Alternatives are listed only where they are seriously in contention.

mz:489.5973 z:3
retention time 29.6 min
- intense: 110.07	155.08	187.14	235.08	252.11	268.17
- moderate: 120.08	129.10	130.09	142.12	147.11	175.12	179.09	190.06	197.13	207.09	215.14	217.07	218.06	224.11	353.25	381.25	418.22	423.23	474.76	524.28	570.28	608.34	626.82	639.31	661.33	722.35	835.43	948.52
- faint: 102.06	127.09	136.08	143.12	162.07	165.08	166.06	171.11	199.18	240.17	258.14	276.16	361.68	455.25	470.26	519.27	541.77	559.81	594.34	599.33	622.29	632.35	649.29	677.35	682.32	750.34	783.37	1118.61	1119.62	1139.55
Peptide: ITIGNK[Carbamidomethyl]TC[Carbamidomethyl]VFEK
Est. probability: 0.75
Fragment matches: 102.06 is imm(E); 120.08 is imm(F); 129.10 is y1-H2O; 130.09 is y1-NH3; 147.11 is y1; 187.14 is a2; 197.13 is b2-H2O; 215.14 is b2; 258.14 is y2-H2O; 276.16 is y2; 418.22 is y10³⁺; 541.77 is y8²⁺; 570.28 is y9²⁺; 626.82 is y10²⁺; 677.35 is y11²⁺; 682.32 is y5; 783.37 is y6; 1139.55 is y9

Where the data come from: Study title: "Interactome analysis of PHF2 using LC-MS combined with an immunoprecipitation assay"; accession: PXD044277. The material is from Homo sapiens. Recorded for this sample: strain: HepG2; material: cells; genotype: overexpression of Flag/SBP-tagged PHF2; extract: streptavidin affinity pull-down; treatment: bait: Flag/SBP-PHF2. The protease here was trypsin. Note that the data were acquired on Q Exactive with HCD fragmentation.